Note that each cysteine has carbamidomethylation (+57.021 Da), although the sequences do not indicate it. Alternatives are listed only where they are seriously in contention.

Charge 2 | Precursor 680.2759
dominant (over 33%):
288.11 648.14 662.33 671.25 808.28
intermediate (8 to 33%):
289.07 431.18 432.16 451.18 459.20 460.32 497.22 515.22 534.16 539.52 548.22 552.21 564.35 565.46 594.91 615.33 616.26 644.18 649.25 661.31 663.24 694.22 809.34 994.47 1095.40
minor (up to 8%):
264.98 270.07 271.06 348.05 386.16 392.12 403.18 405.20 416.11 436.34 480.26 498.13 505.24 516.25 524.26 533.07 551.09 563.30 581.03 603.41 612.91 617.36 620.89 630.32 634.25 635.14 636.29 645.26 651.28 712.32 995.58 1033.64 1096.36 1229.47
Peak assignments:
264.98,b2
348.05,b3-H2O
524.26,a4
534.16,b4-H2O or y4-NH3
548.22,y8²⁺
551.09,y4
552.21,b4
630.32,y5-H2O
648.14,y5
649.25,y5 isotope
671.25,p-H2O²⁺
694.22,b5-H2O
712.32,b5
808.28,y6
809.34,b6
994.47,y7
995.58,y7 isotope
1095.40,y8
1096.36,y8 isotope
Plausible peptides:
  YTTWCPDCTR, probability 99%
Modified residues: only the fixed ones | Chemical formula: C57H82N16O19S2 | Mass error: -0.8 ppm | Specificity: one end was not made by the enzyme

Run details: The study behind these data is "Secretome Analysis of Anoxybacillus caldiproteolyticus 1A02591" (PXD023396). Biological source: Thermaerobacillus caldiproteolyticus. Experimental condition: strain: 1A02591; material: culture supernatant (secretome); medium: casein medium (0.3% casein, 0.2% yeast extract, artificial seawater, pH 7.5); time: 12 h growth at 55°C; extract: TCA/acetone precipitated proteins, trypsin digest; genome: JAEILW000000000. The protein sample was treated with trypsin for digestion. MS2 spectra: CID, acquired on LTQ Orbitrap Elite. MS2 resolution: low (0.5 m/z tolerance).